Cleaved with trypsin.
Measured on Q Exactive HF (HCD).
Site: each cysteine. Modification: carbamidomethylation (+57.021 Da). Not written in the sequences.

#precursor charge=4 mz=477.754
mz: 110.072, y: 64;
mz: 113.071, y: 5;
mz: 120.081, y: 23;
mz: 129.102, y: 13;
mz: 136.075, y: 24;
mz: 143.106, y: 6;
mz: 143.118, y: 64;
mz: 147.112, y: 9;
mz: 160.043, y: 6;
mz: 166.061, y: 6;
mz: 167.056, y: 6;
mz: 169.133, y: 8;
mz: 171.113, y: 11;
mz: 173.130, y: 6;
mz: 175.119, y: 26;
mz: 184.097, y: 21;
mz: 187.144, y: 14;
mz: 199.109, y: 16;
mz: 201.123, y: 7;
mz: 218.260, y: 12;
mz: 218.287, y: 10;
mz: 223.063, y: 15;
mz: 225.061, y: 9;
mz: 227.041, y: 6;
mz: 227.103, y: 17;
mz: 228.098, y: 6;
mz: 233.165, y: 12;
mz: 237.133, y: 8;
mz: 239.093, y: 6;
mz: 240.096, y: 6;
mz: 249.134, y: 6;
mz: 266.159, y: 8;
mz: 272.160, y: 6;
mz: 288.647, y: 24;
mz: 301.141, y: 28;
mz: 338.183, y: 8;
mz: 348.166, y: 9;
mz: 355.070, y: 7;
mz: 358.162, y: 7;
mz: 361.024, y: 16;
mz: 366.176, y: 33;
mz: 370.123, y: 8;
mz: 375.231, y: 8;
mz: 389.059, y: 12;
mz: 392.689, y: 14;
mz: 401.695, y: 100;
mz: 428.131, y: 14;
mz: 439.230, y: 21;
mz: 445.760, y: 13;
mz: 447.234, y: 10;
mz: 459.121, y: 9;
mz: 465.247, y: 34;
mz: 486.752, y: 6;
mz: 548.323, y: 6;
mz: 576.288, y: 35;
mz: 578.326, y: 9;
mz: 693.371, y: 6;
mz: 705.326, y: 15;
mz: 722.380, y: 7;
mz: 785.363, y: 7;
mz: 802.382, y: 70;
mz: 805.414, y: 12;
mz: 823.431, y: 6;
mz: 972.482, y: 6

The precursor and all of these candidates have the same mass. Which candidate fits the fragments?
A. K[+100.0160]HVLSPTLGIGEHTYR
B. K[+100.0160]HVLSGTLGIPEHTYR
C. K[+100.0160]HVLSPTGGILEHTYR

B, that is, K[+100.0160]HVLSGTLGIPEHTYR. The b and y ions that match come to 10 for A, 15 for B and 10 for C.

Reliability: 0.99
Labelled peaks:
175.119: y1
338.183: y2
439.230: y3
576.288: y4
288.647: y4++
705.326: y5
802.382: y6
401.695: y6++
972.482: y8
486.752: y8++
366.176: b2
465.247: b3
578.326: b4
722.380: b6
823.431: b7
785.363: y6-NH3
392.689: y6-H2O++
348.166: b2-H2O
447.234: b3-H2O
805.414: b7-H2O
201.123: a1
143.118: int(LG-CO)
171.113: int(LG)
199.109: int(PE-CO)
227.103: int(PE)
237.133: int(HV)
272.160: int(GTL)
110.072: immonium H
136.075: immonium Y